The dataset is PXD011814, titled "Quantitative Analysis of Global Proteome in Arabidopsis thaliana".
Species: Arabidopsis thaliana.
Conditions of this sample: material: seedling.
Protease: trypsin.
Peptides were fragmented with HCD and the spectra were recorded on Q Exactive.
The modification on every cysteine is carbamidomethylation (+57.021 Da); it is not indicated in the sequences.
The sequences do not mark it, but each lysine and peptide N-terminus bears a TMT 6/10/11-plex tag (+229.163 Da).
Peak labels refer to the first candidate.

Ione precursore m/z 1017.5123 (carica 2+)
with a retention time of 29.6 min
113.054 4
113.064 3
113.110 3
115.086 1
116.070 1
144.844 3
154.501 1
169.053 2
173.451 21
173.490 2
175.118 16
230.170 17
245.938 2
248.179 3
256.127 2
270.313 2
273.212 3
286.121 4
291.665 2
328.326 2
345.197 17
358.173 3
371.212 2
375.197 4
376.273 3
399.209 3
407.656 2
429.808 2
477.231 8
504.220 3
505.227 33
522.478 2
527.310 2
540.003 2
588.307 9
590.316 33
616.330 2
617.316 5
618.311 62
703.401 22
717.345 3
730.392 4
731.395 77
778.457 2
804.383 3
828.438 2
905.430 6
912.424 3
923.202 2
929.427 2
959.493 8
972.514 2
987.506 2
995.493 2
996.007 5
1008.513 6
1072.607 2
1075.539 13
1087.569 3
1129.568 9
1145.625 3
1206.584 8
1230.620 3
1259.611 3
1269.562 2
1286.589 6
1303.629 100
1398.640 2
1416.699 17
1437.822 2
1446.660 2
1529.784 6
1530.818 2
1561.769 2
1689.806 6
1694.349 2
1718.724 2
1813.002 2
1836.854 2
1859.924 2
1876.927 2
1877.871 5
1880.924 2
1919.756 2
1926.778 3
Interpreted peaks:
175.118,y1
375.197,y3
588.307,y5
717.345,y6
804.383,y7
905.430,y8
1075.539,y10
1206.584,y11
1303.629,y12
1416.699,y13
1529.784,y14
1689.806,y15
345.197,b1
505.227,b2
618.311,b3
731.395,b4
828.438,b5
959.493,b6
1230.620,b9
1859.924,b15
358.173,y3-NH3
1286.589,y12-NH3
477.231,a2
590.316,a3
703.401,a4
1008.513,prec-H2O^2
286.121,int(PMG)
230.170,cleaved tag
Peptide call: DCLLPMGITSENVAER, near certain
Calculated monoisotopic mass: 2033.0125 Da | Share of listed intensity explained: 74% | Backbone bonds with an ion: 12 of 15 | Precursor neutral mass: 2033.010 Da